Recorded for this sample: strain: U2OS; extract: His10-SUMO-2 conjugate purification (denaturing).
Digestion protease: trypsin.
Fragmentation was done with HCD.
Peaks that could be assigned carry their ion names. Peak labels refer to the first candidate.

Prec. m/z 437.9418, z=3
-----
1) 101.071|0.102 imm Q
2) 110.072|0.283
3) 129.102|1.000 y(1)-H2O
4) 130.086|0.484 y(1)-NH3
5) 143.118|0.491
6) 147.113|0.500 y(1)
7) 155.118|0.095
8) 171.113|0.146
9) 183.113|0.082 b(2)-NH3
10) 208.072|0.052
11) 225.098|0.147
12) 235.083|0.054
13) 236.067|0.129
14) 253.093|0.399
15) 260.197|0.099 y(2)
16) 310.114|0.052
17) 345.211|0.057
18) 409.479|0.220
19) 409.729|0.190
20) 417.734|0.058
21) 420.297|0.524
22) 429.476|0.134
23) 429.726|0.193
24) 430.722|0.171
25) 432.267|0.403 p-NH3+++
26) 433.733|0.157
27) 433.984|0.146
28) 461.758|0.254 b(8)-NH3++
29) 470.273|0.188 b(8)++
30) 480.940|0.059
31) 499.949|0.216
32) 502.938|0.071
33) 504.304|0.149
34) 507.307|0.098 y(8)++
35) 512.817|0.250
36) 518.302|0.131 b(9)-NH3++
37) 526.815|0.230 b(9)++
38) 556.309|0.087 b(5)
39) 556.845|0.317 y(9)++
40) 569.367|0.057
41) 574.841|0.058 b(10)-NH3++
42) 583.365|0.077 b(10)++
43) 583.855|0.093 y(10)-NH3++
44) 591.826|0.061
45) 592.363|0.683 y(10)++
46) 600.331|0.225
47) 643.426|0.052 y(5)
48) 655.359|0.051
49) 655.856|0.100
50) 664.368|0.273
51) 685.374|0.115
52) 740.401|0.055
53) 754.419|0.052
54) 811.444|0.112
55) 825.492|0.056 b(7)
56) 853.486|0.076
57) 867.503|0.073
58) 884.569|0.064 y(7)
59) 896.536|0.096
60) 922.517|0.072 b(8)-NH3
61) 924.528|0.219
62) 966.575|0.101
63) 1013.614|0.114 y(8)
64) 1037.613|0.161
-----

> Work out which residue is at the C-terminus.
Lysine [K].

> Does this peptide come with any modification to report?
None to report.

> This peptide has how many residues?
Number of residues: 11.

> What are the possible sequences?
KAVEQIRNILK
Probability correct: 0.99

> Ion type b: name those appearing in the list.
b5, b7, b8, b9 and b10.

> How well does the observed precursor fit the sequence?
Using the theoretical m/z of 437.9417, one obtains an error of +0.1 ppm.

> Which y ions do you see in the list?
y1, y2, y5, y7, y8, y9 and y10.

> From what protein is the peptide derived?
Splicing factor 1 (SF1, Q15637), residues 217 to 227.